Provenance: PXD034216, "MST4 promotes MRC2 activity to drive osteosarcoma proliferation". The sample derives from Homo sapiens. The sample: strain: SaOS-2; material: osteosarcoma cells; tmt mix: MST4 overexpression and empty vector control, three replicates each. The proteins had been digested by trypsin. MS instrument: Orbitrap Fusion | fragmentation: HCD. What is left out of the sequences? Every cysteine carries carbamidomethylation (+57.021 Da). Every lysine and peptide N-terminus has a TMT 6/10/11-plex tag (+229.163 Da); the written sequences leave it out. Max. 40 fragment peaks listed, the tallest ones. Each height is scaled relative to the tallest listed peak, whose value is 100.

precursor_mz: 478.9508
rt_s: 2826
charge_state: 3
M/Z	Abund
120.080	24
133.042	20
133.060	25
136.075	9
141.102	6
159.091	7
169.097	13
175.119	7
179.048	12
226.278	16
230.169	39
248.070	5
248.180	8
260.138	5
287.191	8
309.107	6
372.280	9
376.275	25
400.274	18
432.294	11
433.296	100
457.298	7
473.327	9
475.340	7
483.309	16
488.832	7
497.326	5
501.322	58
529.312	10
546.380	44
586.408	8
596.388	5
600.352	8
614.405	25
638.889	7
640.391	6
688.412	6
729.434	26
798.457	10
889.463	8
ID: GLTLN(deam)CLGK - 0.99
Modified residues: deamidation on N5; Molecular formula: C57[13C]8H113N13[15N]2O18S; Calculated mass: 1433.8318 Da; Mass error: -0.8 ppm; Matched intensity: 64%; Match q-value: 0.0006; Order not fixed by the main ion series: none
Fragment annotation: y1 376.275, y2 433.296, y3 546.380, b1 287.191, b2 400.274, b3 501.322, b4 614.405, b5 729.434, b6 889.463, b3-H2O 483.309, a2 372.280, a3 473.327, a4 586.408, imm(C(cam)) 133.042, whole tag 230.169